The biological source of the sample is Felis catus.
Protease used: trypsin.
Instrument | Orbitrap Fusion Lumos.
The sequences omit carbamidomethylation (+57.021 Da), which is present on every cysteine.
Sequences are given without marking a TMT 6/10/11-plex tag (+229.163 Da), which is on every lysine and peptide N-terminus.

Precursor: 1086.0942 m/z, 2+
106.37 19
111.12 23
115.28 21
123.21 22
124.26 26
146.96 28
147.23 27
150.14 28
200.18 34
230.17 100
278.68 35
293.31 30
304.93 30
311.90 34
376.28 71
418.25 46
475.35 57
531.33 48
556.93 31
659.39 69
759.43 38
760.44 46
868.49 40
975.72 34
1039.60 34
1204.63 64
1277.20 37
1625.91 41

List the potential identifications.
STLQTLESDVYTEVK (prob. 0.99)

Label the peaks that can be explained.
230.17 cleaved tag; 376.28 y1+; 418.25 b2+; 475.35 y2+; 531.33 b3+; 659.39 b4+; 760.44 b5+; 868.49 y5+; 1204.63 b9+

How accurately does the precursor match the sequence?
The expected m/z is 1086.0960, making the error -1.7 ppm.